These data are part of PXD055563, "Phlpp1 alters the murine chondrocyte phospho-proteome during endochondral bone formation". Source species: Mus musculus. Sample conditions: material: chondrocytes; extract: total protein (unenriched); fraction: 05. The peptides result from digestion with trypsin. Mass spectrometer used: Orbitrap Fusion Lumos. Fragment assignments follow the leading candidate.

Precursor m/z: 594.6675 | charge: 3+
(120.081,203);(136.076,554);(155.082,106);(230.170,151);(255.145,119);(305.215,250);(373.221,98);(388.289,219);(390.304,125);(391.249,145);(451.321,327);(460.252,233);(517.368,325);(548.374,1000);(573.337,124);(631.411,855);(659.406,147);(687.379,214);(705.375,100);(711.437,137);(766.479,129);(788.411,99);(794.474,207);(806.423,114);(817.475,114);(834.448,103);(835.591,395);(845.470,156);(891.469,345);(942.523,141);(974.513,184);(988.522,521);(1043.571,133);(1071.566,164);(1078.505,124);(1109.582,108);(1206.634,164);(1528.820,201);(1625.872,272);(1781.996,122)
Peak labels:
* 120.081 = immonium F
* 136.076 = immonium Y
* 155.082 = int PG
* 255.145 = y2-NH3
* 305.215 = tag ion
* 373.221 = y3
* 390.304 = a1
* 460.252 = y4
* 517.368 = b2
* 573.337 = y5
* 631.411 = b3
* 687.379 = y6
* 766.479 = a4
* 794.474 = b4
* 834.448 = y7
* 891.469 = y8
* 988.522 = y9
* 1781.996 = precursor
Peptide call: [TMTpro]-LVNYPGFNISTPR
Match confidence: 99%
Runners-up: nothing close
PTMs: a TMTpro tag on the N-terminus
Monoisotopic mass: 1780.9797 Da
Intensity explained: 50%
Bonds covered: 9 of 12
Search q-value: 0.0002
Order not shown by the fragments: L1-V2, T11-R13